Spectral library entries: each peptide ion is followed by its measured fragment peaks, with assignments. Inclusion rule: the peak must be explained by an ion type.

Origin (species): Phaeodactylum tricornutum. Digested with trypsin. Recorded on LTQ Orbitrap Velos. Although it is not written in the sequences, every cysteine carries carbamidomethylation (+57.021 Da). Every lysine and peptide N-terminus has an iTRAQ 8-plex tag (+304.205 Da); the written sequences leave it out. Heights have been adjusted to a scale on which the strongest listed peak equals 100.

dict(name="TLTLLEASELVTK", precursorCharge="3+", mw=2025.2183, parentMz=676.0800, msms=[(102.055,20,"Imm-E"),(199.071,8,"internal-SE-H2O"),(201.124,3,"internal-VT"),(215.138,4,"internal-LT"),(217.082,9,"internal-SE"),(243.134,13,"internal-LE"),(270.108,15,"internal-EAS-H2O"),(288.119,4,"internal-EAS"),(305.210,8,"tag ion"),(330.165,4,"internal-SEL"),(356.217,3,"internal-LLE"),(406.257,6,"b1"),(451.315,48,"y1"),(519.343,10,"b2"),(534.350,3,"y2-H2O"),(552.363,100,"y2"),(602.380,9,"b3-H2O"),(620.389,22,"b3"),(651.431,61,"y3"),(715.460,7,"b4-H2O"),(733.473,62,"b4"),(764.514,25,"y4"),(846.557,50,"b5"),(893.558,6,"y5"),(975.599,32,"b6"),(980.589,11,"y6"),(1046.636,18,"b7"),(1051.628,5,"y7"),(1115.657,18,"b8-H2O"),(1133.666,8,"b8"),(1244.703,11,"b9-H2O"),(1262.712,22,"b9"),(1375.798,3,"b10")])
Reliability: 99%

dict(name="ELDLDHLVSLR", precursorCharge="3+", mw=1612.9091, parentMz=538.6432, msms=[(110.071,100,"Imm-H"),(158.092,6,"y1-NH3"),(175.119,25,"y1"),(201.123,7,"internal-SL"),(223.155,6,"internal-HL-CO"),(225.098,5,"internal-DH-CO"),(229.118,7,"internal-LD"),(251.150,7,"internal-HL"),(253.094,9,"internal-DH"),(288.203,4,"y2"),(305.211,5,"tag ion"),(358.207,8,"y3-NH3"),(362.726,33,"y6^2+"),(366.176,8,"internal-LDH"),(375.235,22,"y3"),(411.235,3,"y7-H2O^2+"),(420.241,10,"y7^2+"),(434.252,49,"b1"),(467.776,4,"y8-H2O^2+"),(474.303,83,"y4"),(476.783,9,"y8^2+"),(505.265,6,"b6-H2O^2+"),(514.269,32,"b6^2+"),(519.339,4,"a2"),(532.640,11,"p-H2O^3+"),(534.295,3,"y9^2+"),(547.335,26,"b2"),(570.814,3,"b7^2+"),(571.312,4,"b7^2+ 13C"),(587.387,76,"y5"),(620.348,4,"b8^2+"),(654.865,4,"b9-H2O^2+"),(662.363,71,"b3"),(724.448,26,"y6"),(775.449,9,"b4"),(839.472,19,"y7"),(890.473,81,"b5"),(952.550,6,"y8"),(1027.531,3,"b6"),(1067.576,4,"y9"),(1180.664,3,"y10")])
Reliability: 99%